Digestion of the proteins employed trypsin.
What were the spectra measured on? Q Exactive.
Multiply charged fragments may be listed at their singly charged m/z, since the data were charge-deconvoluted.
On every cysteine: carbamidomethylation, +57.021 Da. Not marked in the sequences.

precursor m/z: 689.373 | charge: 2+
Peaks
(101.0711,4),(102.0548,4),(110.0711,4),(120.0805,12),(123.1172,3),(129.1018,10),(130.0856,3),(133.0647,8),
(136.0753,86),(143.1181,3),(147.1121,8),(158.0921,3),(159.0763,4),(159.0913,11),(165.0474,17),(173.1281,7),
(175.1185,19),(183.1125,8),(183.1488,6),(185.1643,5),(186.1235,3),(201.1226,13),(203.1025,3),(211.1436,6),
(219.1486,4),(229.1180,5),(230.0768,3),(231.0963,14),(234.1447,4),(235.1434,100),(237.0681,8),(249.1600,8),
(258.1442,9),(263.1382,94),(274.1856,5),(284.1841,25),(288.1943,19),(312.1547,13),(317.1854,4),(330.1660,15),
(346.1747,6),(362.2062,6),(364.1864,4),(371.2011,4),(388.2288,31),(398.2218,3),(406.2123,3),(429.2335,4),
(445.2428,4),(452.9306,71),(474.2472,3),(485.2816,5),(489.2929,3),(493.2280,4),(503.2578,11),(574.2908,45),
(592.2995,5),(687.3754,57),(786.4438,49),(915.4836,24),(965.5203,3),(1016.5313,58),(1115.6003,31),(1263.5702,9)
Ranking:
1. VYVTEVIADNVR (0.99)
Calculated mass: 1376.7300 Da | Bonds covered: 10 of 11 | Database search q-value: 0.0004 | Measured neutral mass: 1376.731 Da
Matched peaks: imm E = 102.0548, imm Y = 136.0753, y1-NH3 = 158.0921, int. VT-CO = 173.1281, y1 = 175.1185, int. VT-H2O = 183.1125, int. VT = 201.1226, int. TE-CO = 203.1025, int. EV = 229.1180, int. DN = 230.0768, int. TE = 231.0963, a2 = 235.1434, b2 = 263.1382, y2 = 274.1856, int. VTE-H2O = 312.1547, int. VTE = 330.1660, int. YVT-H2O = 346.1747, b3 = 362.2062, int. YVT = 364.1864, y3-NH3 = 371.2011, y3 = 388.2288, int. VTEV = 429.2335, b4-H2O = 445.2428, int. YVTE = 493.2280, y4 = 503.2578, y5 = 574.2908, b5 = 592.2995, y6 = 687.3754, y7 = 786.4438, y8 = 915.4836, y9 = 1016.5313, y10 = 1115.6003